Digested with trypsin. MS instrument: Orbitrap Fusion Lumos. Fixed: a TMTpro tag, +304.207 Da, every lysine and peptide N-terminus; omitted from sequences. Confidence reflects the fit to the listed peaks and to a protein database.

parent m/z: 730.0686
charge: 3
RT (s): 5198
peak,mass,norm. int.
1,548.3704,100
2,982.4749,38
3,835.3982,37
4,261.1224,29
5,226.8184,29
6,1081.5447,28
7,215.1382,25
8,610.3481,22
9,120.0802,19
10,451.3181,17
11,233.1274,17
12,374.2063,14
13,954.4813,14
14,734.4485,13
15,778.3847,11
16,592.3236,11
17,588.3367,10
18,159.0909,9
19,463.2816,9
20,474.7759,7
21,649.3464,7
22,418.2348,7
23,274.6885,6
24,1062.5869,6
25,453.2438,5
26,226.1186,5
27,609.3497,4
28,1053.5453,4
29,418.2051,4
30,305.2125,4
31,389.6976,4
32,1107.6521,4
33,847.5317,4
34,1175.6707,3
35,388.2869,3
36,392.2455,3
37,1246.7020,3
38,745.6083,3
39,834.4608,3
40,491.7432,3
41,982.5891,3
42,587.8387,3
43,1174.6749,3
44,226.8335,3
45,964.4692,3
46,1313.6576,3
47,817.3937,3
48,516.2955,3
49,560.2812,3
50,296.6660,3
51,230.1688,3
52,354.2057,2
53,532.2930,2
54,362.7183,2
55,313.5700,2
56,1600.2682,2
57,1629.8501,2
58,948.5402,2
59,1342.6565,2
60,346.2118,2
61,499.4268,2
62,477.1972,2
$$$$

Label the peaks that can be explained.
120.0802 is imm(F), 159.0909 is imm(W), 233.1274 is PY-CO internal, 261.1224 is PY internal, 274.6885 is y2 2+, 305.2125 is cleaved tag, 374.2063 is PYL internal, 392.2455 is b1, 451.3181 is y1, 463.2816 is b2, 548.3704 is y2, 560.2812 is PYLW internal, 592.3236 is b3, 649.3464 is b4, 734.4485 is y3, 778.3847 is b5, 817.3937 is b6-H2O, 847.5317 is y4, 954.4813 is a7, 964.4692 is b7-H2O, 982.4749 is b7, 1053.5453 is a8, 1081.5447 is b8, 1107.6521 is y6

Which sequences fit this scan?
{"SAEGEGFVPYLWPK": "99%"}

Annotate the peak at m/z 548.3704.
Ion y2 is the peak at m/z 548.3704: the last 2 residues (PK), charge 1+.

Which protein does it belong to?
Methyl-accepting chemotaxis protein (Bd3092, Q6MIQ9), residues 141 to 154.

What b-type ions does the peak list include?
b1, b2, b3, b4, b5, b7 and b8.